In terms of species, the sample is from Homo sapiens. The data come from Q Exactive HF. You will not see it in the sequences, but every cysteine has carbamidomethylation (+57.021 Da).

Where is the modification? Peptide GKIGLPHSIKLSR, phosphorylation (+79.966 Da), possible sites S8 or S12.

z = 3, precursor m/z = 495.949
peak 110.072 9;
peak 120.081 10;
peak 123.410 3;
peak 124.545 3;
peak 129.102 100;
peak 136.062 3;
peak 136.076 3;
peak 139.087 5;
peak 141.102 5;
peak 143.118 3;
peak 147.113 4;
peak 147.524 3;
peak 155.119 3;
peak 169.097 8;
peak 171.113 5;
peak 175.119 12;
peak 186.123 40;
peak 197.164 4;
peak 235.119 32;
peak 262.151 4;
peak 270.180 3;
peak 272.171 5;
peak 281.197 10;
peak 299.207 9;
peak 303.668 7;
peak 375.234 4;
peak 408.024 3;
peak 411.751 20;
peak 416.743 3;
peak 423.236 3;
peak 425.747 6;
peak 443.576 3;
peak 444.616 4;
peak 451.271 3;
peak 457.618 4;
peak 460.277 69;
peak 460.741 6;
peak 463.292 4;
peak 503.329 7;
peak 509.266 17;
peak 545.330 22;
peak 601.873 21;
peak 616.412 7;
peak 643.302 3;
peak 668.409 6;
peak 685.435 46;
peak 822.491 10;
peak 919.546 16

The site of modification is S8; the peptide is GKIGLPHS[Phospho]IKLSR. Supporting ion data: y2 at 262.151, y4 at 503.329 and y5 at 616.412. Fit: S8, not S12.

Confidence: 0.99
Fragment matches: 110.072 is H immonium | 141.102 is b3-18^2+ | 143.118 is internal IG-28 | 169.097 is b2-17 | 171.113 is internal IG | 175.119 is y1 | 186.123 is b2 | 235.119 is internal PH | 262.151 is y2 | 281.197 is b3-18 | 299.207 is b3 | 375.234 is y3 | 411.751 is y7-98^2+ | 460.277 is y8-98^2+ | 460.741 is y7^2+ | 463.292 is p-98^3+ | 503.329 is y4 | 509.266 is y8^2+ | 545.330 is y10-98^2+ | 601.873 is y11-98^2+ | 616.412 is y5 | 643.302 is internal PHS[Phospho]IK | 822.491 is y7-98 | 919.546 is y8-98